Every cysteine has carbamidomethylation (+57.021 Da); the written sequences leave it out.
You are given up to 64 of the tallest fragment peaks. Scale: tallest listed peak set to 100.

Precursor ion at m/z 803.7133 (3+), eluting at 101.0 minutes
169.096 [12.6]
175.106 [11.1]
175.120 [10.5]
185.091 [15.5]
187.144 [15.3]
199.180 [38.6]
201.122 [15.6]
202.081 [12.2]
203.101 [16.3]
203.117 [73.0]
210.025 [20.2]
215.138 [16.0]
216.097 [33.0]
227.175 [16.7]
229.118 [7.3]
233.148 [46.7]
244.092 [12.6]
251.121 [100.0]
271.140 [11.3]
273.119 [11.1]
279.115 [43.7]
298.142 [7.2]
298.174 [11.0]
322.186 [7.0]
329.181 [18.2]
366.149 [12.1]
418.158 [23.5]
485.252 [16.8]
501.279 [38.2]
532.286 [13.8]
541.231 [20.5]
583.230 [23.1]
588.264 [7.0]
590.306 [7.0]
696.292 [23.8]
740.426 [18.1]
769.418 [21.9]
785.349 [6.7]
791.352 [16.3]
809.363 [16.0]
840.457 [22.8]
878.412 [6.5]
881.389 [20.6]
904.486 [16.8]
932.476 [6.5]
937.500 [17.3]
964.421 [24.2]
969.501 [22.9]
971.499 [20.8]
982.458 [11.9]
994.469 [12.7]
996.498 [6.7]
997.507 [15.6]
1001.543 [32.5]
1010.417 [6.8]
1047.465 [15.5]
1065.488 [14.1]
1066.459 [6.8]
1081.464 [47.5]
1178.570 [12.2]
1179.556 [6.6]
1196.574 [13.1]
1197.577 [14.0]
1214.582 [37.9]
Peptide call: FMSQSDISNAIDQMAHIGQTTL as its M+1 isotope, 0.90
Modified residues: none; Bond coverage: 9 of 21; Protein match: Collagen alpha-6(VI) chain (COL6A6, A6NMZ7); Protein positions: 679-700; Order not fixed by the main ion series: F1-M2, Q4-N9, D12-Q13, H16-T20, T21-L22
Peak identities: [(215.138, "y2-H2O"), (233.148, "y2"), (251.121, "a2"), (273.119, "internal SNA"), (279.115, "b2"), (322.186, "internal AHI"), (366.149, "b3"), (418.158, "internal SQSD"), (769.418, "y7"), (840.457, "y8"), (971.499, "y9"), (1010.417, "b9"), (1081.464, "b10"), (1196.574, "y11-H2O"), (1197.577, "y11-H2O isotope"), (1214.582, "y11")]

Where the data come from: The specimen is from Homo sapiens. The sample: material: lung tissue; clinical group: adjacent non-malignant lung tissue; method: nanoLC-MS/MS, Q Exactive Plus, data-dependent, label-free. Fragmentation was carried out by HCD.